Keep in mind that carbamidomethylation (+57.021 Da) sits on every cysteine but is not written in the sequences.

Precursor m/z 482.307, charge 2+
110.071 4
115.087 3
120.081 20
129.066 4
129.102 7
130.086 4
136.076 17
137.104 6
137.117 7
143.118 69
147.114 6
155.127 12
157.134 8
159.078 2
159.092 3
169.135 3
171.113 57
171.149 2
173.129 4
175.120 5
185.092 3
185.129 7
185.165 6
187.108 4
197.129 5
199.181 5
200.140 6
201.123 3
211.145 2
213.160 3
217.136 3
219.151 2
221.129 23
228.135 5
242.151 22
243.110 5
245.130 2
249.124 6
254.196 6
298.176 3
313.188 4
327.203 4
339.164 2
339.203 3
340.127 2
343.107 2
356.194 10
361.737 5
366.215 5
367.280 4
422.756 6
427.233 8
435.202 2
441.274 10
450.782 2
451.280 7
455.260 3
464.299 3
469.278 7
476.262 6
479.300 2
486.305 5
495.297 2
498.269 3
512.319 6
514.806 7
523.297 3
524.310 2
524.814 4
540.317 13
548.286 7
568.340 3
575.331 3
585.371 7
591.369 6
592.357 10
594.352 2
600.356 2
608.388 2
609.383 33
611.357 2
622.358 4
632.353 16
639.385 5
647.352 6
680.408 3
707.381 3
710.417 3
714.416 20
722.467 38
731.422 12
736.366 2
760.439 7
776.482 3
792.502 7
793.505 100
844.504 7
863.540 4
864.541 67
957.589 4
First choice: VAALQNLVK[Label:13C(6)15N(2)]
Estimated confidence: very high
Mods: a heavy SILAC label on K9
Calculated mass: 962.6004 Da
Share of listed intensity explained: 58%
Protein: Importin subunit beta-1 (KPNB1, Q14974)
Location: 235-243
Protein's organism: Homo sapiens
Peaks accounted for: y1-H2O = 137.117, a2 = 143.118, y1 = 155.127, int(AL-CO) = 157.134, b2 = 171.113, int(AL) = 185.129, int(LV-CO) = 185.165, int(NL-CO) = 200.140, int(LV) = 213.160, int(NL) = 228.135, b3 = 242.151, int(QN) = 243.110, y2 = 254.196, int(ALQ) = 313.188, int(NLV) = 327.203, int(LQN) = 356.194, y6++ = 361.737, y3 = 367.280, int(ALQN) = 427.233, int(QNLV) = 455.260, y4-NH3 = 464.299, int(LQNL) = 469.278, y5-NH3 = 592.357, y5 = 609.383, b7 = 710.417, y6 = 722.467, y7-NH3 = 776.482, y7 = 793.505, y8 = 864.541

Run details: The biological source of the sample is Homo sapiens. Recorded for this sample: strain: PC-3; material: cells; extract: streptavidin pull-down of APEX-biotinylated proteins; silac mix: light empty-vector APEX control and heavy APEX-G3BP1. The sample was digested using trypsin. Fragmentation was carried out by HCD, with Orbitrap Fusion Lumos as the instrument.